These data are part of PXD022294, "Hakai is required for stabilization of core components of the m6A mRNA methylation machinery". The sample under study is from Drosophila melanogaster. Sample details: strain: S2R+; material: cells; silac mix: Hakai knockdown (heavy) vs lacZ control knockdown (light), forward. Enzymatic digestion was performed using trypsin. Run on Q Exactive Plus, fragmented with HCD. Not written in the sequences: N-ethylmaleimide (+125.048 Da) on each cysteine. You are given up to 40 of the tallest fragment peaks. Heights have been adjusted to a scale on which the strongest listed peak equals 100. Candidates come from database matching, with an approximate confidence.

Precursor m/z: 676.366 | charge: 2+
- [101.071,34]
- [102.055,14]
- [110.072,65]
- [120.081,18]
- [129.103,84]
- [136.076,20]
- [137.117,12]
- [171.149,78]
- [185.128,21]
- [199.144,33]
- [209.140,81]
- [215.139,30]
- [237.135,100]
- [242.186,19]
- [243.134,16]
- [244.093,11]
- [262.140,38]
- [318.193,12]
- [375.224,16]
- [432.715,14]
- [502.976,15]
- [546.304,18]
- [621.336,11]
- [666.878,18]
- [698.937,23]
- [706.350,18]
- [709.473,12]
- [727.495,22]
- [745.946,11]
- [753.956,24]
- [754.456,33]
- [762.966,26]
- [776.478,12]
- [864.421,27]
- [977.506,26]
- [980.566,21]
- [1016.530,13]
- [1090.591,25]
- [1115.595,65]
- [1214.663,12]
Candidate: HVVN(deam)AVNEILKD
Confidence in the match: 0.90
Mods: deamidation on N4
Elemental formula: C59H98N16O20
Source protein: transketolase (Tkt, Q9VHN7)
Species: Drosophila melanogaster
Neutral mass: 1350.717 Da
Stretches of unproven order: N4-V6, N7-E8, K11-D12
Peak labels:
237.135	b2
209.140	a2
171.149	internal VV-CO
1115.595	y10
110.072	imm. H
262.140	y2
199.144	internal VV
215.139	internal EI-CO
864.421	b8
977.506	b9
1090.591	b10
242.186	internal LK
375.224	y3
243.134	internal EI
102.055	imm. E
432.715	b8++
1016.530	y9
318.193	b3-H2O
1214.663	y11
621.336	b6
244.093	internal NE